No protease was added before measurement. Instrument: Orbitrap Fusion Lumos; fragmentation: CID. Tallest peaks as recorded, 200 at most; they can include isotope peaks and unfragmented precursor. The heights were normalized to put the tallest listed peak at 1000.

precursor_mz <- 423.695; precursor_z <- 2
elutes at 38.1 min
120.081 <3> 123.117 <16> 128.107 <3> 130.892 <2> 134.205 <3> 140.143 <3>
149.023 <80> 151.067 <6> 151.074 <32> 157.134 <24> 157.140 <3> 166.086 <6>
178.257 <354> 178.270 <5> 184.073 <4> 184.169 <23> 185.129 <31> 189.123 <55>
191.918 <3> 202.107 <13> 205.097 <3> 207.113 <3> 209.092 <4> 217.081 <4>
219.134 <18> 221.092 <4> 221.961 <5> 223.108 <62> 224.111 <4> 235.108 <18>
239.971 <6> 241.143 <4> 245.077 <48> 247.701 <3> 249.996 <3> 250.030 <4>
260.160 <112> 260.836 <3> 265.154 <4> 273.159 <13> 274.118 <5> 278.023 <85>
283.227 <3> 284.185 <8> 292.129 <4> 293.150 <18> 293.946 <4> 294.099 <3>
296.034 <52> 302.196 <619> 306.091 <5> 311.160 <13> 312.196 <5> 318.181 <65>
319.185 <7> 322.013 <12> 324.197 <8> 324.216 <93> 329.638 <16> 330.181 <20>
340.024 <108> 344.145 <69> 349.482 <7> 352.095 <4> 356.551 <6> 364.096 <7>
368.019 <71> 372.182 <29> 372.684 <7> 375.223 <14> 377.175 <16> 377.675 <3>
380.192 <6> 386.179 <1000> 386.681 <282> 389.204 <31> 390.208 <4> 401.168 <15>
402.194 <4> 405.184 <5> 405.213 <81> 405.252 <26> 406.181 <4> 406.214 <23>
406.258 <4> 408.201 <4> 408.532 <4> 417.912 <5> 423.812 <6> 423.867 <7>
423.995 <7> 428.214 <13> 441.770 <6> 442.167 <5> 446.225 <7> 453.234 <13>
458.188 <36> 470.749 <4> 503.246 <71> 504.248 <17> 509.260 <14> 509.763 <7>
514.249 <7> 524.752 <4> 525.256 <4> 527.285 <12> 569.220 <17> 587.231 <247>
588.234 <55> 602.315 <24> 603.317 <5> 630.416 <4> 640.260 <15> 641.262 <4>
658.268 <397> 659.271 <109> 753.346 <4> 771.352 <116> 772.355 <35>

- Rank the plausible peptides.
  DEVGGEALG (99%)

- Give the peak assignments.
  189.12: y2, 217.08: a2, 245.08: b2, 260.16: y3, 344.15: b3, 389.20: y4, 390.21: y4 13C, 401.17: b4, 428.21: y5-H2O, 446.23: y5, 458.19: b5, 503.25: y6, 504.25: y6 13C, 569.22: b6-H2O, 587.23: b6, 588.23: b6 13C, 602.32: y7, 603.32: y7 13C, 640.26: b7-H2O, 641.26: b7-H2O 13C, 658.27: b7, 659.27: b7 13C, 753.35: b8-H2O, 771.35: b8, 772.36: b8 13C

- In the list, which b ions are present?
  b2, b3, b4, b5, b6, b7 and b8.